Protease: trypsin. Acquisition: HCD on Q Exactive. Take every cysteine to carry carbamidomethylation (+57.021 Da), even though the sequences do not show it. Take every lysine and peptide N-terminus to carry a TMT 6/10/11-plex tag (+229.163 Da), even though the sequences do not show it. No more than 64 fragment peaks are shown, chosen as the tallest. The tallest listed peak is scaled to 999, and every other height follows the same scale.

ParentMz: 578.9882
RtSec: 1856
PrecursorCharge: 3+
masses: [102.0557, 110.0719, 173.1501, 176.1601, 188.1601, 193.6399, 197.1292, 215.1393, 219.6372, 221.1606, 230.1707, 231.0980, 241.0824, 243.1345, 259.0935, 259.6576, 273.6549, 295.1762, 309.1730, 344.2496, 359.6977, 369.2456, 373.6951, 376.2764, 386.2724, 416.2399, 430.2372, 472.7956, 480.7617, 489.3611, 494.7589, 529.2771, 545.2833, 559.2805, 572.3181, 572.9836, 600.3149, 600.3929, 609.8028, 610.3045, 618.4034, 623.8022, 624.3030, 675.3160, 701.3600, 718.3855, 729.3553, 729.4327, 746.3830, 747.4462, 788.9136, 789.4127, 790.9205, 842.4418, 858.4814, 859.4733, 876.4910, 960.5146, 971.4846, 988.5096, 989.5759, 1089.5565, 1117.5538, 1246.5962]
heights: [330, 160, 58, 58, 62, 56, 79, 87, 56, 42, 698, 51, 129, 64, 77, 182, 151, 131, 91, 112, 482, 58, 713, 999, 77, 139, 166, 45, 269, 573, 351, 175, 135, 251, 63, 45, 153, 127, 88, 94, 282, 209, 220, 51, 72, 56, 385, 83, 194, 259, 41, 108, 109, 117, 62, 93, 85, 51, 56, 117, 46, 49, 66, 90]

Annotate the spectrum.
376.2764 = y1+, 230.1707 = tag ion, 489.3611 = y2+, 102.0557 = Imm-E, 618.4034 = y3+, 747.4462 = y4+, 746.3830 = b4+, 430.2372 = y5-NH3++, 600.3929 = y3-H2O+, 988.5096 = b6+, 859.4733 = b5+, 1246.5962 = b8+, 876.4910 = y5+, 729.4327 = y4-H2O+, 1117.5538 = b7+, 858.4814 = y5-H2O+, 960.5146 = a6+, 1089.5565 = a7+, 989.5759 = y6+, 572.9836 = precursor-H2O+++

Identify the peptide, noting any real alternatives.
ACVWLEEELK (prob. 99%)

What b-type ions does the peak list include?
b4, b5, b6, b7 and b8.